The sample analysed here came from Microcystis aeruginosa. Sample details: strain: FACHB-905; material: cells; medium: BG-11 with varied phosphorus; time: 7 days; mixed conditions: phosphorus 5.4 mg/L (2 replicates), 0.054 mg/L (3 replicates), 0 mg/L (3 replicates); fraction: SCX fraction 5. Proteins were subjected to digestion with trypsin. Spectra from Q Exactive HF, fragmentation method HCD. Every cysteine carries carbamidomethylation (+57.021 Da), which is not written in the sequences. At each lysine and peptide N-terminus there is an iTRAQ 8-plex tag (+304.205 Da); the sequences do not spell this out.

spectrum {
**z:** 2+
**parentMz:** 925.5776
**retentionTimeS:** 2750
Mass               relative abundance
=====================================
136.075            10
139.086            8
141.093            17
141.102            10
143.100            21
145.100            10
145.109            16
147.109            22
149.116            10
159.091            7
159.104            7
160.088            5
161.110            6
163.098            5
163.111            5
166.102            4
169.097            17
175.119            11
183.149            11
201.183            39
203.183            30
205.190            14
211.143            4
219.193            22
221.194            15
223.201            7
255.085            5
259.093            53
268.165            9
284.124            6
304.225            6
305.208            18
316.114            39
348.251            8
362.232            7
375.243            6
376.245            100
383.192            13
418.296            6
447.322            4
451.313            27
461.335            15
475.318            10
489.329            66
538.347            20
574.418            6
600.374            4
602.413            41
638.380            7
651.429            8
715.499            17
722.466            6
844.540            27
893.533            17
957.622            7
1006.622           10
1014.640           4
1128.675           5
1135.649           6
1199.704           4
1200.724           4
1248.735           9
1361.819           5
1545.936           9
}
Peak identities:
305.208,cleaved tag
348.251,a_1
376.245,b_1
451.313,y_1
461.335,a_2
489.329,b_2
538.347,y_2
574.418,a_3
602.413,b_3
651.429,y_3
715.499,b_4
722.466,y_4
844.540,b_5
893.533,y_6
957.622,b_6
1006.622,y_7
1014.640,b_7
1128.675,b_8
1135.649,y_8
1199.704,b_9
1248.735,y_9
1361.819,y_10
Call: AIILEIGNALSK [0.99]
Elemental formula: C70[13C]14H148N20[15N]2O23 | Share of listed intensity explained: 45% | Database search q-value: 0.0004 | Organism: Microcystis aeruginosa | Residues whose order the peaks leave open: none